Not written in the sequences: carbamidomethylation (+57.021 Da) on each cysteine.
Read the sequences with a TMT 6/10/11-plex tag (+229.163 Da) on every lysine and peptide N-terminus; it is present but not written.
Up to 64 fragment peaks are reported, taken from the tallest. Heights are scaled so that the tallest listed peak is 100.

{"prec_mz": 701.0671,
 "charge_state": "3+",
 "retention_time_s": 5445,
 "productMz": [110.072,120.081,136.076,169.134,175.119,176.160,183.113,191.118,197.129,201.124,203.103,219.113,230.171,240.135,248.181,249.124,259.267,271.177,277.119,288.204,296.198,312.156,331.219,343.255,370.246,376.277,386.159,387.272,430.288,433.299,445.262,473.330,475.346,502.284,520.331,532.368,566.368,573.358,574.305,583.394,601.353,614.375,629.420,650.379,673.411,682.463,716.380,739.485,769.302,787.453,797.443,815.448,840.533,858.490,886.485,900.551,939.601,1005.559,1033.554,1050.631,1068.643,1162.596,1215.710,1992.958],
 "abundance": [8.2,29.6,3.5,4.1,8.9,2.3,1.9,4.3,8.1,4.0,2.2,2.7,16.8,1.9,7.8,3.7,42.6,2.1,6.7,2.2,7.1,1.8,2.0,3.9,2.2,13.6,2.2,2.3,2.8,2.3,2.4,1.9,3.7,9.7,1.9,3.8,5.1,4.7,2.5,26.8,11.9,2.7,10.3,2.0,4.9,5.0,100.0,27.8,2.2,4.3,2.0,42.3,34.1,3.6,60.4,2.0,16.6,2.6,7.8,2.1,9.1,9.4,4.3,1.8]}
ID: TGGGVDVAFEVTGVPVVLR
Reliability: 99%
Competing matches: none found
Elemental formula: C92[13C]4H158N23[15N]O28 | Matched intensity: 79% | Cleavages seen: 16 of 18 | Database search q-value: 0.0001 | Protein: (R,R)-butanediol dehydrogenase (bdhA, O34788) | Protein's organism: Bacillus subtilis | Precursor neutral mass: 2100.179 Da
Peaks accounted for: Imm-F = 120.081; int(VP-CO) = 169.134; y1+ = 175.119; int(VT-H2O) = 183.113; int(AF-CO) = 191.118; int(VP) = 197.129; int(VT) = 201.124; int(AF) = 219.113; cleaved tag = 230.171; int(FE-CO) = 249.124; y2-NH3+ = 271.177; int(FE) = 277.119; y2+ = 288.204; int(VPV) = 296.198; b1+ = 331.219; y7++ = 370.246; y3+ = 387.272; b3+ = 445.262; b4+ = 502.284; y5-NH3+ = 566.368; a5+ = 573.358; y5+ = 583.394; b5+ = 601.353; y6+ = 682.463; b6+ = 716.380; y7+ = 739.485; a7+ = 787.453; b7-H2O+ = 797.443; b7+ = 815.448; y8+ = 840.533; a8+ = 858.490; b8+ = 886.485; y9+ = 939.601; a9+ = 1005.559; b9+ = 1033.554; y10-H2O+ = 1050.631; y10+ = 1068.643; b10+ = 1162.596; y11+ = 1215.710

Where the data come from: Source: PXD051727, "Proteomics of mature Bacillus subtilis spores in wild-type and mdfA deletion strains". Species: Bacillus subtilis PY79. The sample: strain: PY79; material: mature spores; extract: high pH reversed-phase peptide fraction; fraction: 5. The digestion used trypsin. Instrument used: Orbitrap Fusion.